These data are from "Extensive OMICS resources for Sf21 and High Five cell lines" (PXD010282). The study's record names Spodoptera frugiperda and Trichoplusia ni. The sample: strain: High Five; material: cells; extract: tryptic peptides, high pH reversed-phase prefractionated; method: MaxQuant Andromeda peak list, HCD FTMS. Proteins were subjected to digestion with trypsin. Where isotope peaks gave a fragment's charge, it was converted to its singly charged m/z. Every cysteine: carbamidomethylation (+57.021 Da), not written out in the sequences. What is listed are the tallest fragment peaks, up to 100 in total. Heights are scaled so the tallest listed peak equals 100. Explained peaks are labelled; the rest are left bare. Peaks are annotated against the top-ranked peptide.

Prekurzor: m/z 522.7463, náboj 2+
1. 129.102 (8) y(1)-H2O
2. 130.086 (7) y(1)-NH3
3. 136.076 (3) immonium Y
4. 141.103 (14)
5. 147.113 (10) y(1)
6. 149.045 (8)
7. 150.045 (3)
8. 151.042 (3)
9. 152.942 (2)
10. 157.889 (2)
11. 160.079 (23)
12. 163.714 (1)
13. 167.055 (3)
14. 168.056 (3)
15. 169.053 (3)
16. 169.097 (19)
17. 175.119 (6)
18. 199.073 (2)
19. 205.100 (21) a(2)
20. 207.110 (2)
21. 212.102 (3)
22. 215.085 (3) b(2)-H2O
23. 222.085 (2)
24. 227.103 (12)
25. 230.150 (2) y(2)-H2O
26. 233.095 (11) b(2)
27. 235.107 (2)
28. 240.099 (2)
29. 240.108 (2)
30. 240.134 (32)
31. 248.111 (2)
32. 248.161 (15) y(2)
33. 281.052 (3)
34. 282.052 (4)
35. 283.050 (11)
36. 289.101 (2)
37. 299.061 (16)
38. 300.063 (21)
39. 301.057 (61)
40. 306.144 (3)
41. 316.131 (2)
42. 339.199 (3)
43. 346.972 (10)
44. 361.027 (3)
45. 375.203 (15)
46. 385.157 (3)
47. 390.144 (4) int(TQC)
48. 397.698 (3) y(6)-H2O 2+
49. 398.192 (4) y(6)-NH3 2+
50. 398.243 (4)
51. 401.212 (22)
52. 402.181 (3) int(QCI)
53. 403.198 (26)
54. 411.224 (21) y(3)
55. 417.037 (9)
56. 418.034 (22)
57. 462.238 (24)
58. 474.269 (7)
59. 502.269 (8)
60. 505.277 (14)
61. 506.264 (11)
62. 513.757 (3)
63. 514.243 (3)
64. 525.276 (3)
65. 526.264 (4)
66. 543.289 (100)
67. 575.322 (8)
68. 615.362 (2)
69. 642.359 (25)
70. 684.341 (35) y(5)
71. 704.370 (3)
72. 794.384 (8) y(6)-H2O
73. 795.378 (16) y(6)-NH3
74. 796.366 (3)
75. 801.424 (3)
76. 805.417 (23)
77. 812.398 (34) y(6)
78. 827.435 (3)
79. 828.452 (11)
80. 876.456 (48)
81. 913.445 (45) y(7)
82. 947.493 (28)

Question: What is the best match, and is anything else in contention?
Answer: MTQCIYTK
Probability correct: 99%

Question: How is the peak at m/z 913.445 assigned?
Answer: At m/z 913.445 the ion is y(7), which denotes the last 7 residues (TQCIYTK), charge 1+.